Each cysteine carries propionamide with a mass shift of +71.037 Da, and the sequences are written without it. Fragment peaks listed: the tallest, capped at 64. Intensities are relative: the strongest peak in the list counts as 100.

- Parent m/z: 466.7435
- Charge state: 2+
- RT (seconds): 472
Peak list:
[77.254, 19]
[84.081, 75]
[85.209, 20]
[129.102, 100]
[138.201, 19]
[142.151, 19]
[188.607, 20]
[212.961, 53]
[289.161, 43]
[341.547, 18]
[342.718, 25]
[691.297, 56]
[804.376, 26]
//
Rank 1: KLSEADNR (probable)
Mods: none; Calculated monoisotopic mass: 931.4723 Da; Precursor mass error: +0.1 ppm; Bond coverage: 3 of 7; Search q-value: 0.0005; Species: Bos taurus; Order not shown by the fragments: S3-D6, N7-R8
Peak identities: 289.161 [y2], 691.297 [y6], 804.376 [y7], 84.081 [immonium K-NH3]

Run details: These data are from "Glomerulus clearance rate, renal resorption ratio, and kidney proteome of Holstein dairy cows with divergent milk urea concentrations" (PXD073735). Organism(s): Bos taurus. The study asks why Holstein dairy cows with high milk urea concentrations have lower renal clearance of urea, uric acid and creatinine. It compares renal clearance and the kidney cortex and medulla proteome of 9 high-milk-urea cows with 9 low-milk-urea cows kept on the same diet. Conditions of this sample: strain: German Holstein; material: kidney cortex and medulla; medium: total mixed ration, 15% crude protein. Protein digestion was performed with trypsin. Data were collected on Q Exactive HF.